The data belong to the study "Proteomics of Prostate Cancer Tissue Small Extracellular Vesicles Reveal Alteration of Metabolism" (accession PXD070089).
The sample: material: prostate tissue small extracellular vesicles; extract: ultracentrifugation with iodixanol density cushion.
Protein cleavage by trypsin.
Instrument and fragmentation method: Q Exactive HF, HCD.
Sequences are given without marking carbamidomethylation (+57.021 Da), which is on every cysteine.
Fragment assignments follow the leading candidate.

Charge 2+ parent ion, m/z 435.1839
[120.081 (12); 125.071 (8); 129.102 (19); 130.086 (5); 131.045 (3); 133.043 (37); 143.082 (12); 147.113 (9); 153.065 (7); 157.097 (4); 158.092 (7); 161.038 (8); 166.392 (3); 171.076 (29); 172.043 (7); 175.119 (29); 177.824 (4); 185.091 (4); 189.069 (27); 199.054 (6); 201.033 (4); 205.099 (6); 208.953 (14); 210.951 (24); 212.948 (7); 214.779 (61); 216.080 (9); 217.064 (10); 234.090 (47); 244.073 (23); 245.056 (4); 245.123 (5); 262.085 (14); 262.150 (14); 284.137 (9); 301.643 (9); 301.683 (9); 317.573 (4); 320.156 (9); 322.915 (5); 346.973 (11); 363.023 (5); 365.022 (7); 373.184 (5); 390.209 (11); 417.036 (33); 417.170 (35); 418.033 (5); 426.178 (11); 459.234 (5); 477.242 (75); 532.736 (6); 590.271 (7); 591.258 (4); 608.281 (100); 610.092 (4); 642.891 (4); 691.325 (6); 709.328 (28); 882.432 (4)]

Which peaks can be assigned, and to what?
608.281: y(5)
477.242: y(4)
234.090: a(2)
133.043: a(1)
175.119: y(1)
709.328: y(6)
244.073: b(2)-H2O
262.085: b(2)
262.150: y(2)
390.209: y(3)
426.178: precursor-H2O^2
590.271: y(5)-H2O
158.092: y(1)-NH3
691.325: y(6)-H2O
373.184: y(3)-NH3
459.234: y(4)-H2O
245.123: y(2)-NH3
591.258: y(5)-NH3

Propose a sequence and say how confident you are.
CTMSQSR
Certainty: 0.99

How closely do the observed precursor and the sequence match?
The calculated m/z is 435.1838, so the error is +0.1 ppm.